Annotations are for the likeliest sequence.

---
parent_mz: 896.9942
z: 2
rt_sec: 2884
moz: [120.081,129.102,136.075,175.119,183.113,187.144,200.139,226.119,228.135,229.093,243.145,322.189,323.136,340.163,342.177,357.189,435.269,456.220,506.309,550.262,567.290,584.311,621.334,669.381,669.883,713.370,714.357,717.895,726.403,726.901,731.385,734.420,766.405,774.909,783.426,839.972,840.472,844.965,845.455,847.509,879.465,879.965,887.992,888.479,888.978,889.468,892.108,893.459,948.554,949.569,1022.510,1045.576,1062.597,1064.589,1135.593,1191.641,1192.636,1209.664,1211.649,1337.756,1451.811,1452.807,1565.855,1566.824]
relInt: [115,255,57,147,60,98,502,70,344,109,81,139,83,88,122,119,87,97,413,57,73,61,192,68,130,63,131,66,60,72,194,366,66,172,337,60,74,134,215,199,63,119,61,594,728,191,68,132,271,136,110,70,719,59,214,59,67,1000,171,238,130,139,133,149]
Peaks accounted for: 120.081: immonium F, 175.119: y1, 200.139: a2, 228.135: b2, 229.093: int. NN, 243.145: int. NK, 322.189: y2, 342.177: b3, 357.189: int. NNK, 435.269: y3, 456.220: b4, 506.309: y4, 567.290: b5-NH3, 584.311: b5, 621.334: y5, 669.381: y11++, 713.370: b6-H2O, 714.357: b6-NH3, 717.895: y12-NH3++, 726.403: y12++, 726.901: y12++ iso1, 731.385: b6, 734.420: y6, 774.909: y13-NH3++, 783.426: y13++, 839.972: y14++, 840.472: y14++ iso1, 847.509: y7, 887.992: prec-H2O++, 888.479: prec-NH3++, 888.978: prec-NH3++ iso1, 948.554: y8, 1045.576: y9-NH3, 1062.597: y9, 1191.641: y10-H2O, 1192.636: y10-NH3, 1209.664: y10, 1337.756: y11, 1451.811: y12, 1452.807: y12 iso1, 1565.855: y13
Candidates:
1. NINNKFNTILDAIFR (high, 99%)
Modified residues: none | Chemical formula: C81H129N23O23 | Theoretical neutral mass: 1791.9632 Da | Explained intensity: 76% | Bonds covered: 14 of 14 | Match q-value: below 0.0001 | Order not fixed by the main ion series: none

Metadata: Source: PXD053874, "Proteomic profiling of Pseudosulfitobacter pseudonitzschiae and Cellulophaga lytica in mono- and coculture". Organisms in this study: Cellulophaga lytica and Pseudosulfitobacter pseudonitzschiae. Recorded for this sample: material: cells from agar colonies; medium: RMAR agar (1.2% agar). Digested with trypsin. Instrument and fragmentation method: Orbitrap Exploris 480, HCD.